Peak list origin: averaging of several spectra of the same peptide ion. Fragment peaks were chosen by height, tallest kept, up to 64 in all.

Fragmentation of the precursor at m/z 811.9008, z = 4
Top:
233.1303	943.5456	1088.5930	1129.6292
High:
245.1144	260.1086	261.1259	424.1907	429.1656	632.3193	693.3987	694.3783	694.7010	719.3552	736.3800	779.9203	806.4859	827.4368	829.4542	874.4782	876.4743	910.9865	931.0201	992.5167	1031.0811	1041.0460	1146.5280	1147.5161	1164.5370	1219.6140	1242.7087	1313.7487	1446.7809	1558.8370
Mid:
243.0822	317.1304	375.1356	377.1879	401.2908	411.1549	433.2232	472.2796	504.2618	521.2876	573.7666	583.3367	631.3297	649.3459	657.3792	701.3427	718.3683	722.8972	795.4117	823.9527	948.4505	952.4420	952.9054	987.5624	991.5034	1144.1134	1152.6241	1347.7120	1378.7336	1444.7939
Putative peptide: VFVDHFT(hexnac)DPYYVNMAIWHLYELLR [0.99]
Molecular formula: C155H218N34O41S
Intensity explained: 48%
Bonds covered: 13 of 23
Peak assignments:
PY-CO internal	233.1303
PY internal	261.1259
NMA internal	317.1304
YVN internal	377.1879
y3	401.2908
PYY internal	424.1907
y7^2+	472.2796
b8-H2O^2+	573.7666
y10^2+	657.3792
y5	693.3987
y11^2+	722.8972
y12^2+	779.9203
y6	806.4859
y13^2+	829.4542
y14^2+	910.9865
y7	943.5456
y15^2+	992.5167
y16^2+	1041.0460
y8	1129.6292
b8-H2O	1146.5280
b8	1164.5370
y9	1242.7087
y10	1313.7487
y11	1444.7939
y12	1558.8370

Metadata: In terms of species, the sample is from Escherichia coli. Dissociation method: HCD.